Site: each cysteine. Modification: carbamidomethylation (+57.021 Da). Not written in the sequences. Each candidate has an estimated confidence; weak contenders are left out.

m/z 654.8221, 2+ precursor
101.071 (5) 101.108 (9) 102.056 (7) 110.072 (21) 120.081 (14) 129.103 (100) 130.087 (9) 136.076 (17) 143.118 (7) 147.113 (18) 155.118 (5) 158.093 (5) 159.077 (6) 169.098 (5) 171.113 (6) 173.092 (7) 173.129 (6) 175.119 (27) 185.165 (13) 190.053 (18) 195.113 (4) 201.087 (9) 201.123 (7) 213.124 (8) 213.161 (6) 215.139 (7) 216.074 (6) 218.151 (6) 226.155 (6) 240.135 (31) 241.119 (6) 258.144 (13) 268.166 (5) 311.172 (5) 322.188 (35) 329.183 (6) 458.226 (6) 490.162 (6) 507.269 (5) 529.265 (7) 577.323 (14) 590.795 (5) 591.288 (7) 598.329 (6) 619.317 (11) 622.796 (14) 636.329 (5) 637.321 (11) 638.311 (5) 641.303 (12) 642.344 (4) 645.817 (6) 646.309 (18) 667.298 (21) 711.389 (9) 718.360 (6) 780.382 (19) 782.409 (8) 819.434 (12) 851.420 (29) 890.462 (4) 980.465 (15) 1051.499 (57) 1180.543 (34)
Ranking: {"KEAEALCNAFR": "99%"}
Modified residues: only the fixed ones; Formula: C55H89N17O18S; Bond coverage: 9 of 10; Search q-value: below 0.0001
Assignments: a1+ = 101.108; immonium E = 102.056; immonium F = 120.081; y1-NH3+ = 158.093; int(EA-CO) = 173.092; y1+ = 175.119; int(EA) = 201.087; b2-H2O+ = 240.135; b2-NH3+ = 241.119; b2+ = 258.144; b3-H2O+ = 311.172; y2+ = 322.188; b3+ = 329.183; b4+ = 458.226; y4+ = 507.269; b5+ = 529.265; b6+ = 642.344; precursor-H2O++ = 645.817; precursor-NH3++ = 646.309; y5+ = 667.298; y6+ = 780.382; y7+ = 851.420; y8+ = 980.465; y9+ = 1051.499; y10+ = 1180.543

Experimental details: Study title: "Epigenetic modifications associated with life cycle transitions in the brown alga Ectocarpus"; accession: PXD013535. The biological material was derived from Ectocarpus siliculosus. Sample conditions: strain: Ec32; material: histones from isolated nuclei; extract: acid-extracted histones, SDS-PAGE gel band, protease digest. Protease for the digest: trypsin. The mass spectrometer used was Q Exactive HF-X, with HCD as the fragmentation method.